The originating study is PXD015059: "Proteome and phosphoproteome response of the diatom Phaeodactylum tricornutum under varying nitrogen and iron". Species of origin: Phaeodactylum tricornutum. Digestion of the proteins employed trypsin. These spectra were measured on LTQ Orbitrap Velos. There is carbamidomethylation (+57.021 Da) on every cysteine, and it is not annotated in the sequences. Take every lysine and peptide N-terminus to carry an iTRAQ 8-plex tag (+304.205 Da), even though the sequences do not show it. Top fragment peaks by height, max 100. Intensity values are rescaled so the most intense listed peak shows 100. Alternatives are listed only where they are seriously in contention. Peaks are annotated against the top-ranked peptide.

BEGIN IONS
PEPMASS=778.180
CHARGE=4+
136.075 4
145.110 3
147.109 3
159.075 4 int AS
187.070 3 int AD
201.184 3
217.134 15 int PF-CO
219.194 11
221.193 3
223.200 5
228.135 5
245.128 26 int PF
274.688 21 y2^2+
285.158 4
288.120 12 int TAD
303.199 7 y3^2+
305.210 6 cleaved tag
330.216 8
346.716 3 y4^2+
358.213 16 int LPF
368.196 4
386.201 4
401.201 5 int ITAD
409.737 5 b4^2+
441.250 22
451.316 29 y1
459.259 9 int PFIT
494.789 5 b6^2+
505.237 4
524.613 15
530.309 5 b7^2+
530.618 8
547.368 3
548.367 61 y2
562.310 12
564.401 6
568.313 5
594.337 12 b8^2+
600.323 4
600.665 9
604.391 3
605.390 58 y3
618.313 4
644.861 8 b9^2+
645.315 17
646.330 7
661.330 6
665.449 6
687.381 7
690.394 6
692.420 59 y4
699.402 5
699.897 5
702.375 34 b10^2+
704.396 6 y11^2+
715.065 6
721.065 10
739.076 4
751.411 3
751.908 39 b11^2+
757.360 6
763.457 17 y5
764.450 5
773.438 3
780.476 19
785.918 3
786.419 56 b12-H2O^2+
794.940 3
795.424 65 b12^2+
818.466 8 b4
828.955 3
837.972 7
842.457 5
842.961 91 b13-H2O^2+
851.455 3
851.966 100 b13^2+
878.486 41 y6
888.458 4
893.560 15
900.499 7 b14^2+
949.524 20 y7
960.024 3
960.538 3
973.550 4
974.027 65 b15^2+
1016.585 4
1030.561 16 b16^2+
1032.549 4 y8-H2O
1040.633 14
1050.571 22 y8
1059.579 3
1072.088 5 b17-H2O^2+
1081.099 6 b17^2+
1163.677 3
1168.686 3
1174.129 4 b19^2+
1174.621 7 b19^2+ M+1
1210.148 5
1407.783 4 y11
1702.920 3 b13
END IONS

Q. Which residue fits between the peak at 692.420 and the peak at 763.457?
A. Measured gap 71.037 versus residue mass 71.037: a match to alanine (A).

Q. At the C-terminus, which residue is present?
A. It is lysine (K).

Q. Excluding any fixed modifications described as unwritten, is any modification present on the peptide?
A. The answer is no.

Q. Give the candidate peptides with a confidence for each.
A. RELDGLAQTDVSLPFITADASGPK
Probability: 0.99

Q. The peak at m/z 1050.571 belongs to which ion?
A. Ion y8 is the peak at m/z 1050.571: the last 8 residues (TADASGPK), charge 1+.